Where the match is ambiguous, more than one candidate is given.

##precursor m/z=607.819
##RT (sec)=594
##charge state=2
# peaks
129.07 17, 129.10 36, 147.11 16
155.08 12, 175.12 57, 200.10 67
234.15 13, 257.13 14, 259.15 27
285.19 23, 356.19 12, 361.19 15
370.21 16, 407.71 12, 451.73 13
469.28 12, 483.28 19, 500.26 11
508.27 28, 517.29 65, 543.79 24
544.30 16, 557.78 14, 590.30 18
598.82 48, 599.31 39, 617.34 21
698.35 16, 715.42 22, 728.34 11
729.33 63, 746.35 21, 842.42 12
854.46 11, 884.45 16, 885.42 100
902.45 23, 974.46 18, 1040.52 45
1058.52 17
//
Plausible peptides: {"GAAIGVGGDRGER": 0.99}
Modifications: none
Molecular formula: C48H83N19O18
Intensity explained: 69%
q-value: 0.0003
Protein: Inosine-5'-monophosphate dehydrogenase (guaB, A0A4P6HQZ5)
Residues: 219-231
Peptide ends: one end was not made by the enzyme
Stretches of unproven order: G1-A2, G7-D9, G11-E12
Peak identities: 175.12 = y1; 361.19 = y3; 517.29 = y4; 746.35 = y7; 902.45 = y9; 451.73 = y9++; 508.27 = y10++; 543.79 = y11++; 129.07 = b2; 200.10 = b3; 370.21 = b5; 469.28 = b6; 698.35 = b9; 854.46 = b10; 1040.52 = b12; 500.26 = y4-NH3; 728.34 = y7-H2O; 729.33 = y7-NH3; 884.45 = y9-H2O; 885.42 = y9-NH3; 598.82 = precursor-H2O++; 599.31 = precursor-NH3++

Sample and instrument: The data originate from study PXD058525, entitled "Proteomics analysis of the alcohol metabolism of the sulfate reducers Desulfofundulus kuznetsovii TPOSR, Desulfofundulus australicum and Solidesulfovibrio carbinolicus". Proteins were digested with trypsin. The peptide ions were fragmented by HCD; the mass spectrometer was Orbitrap Exploris 480.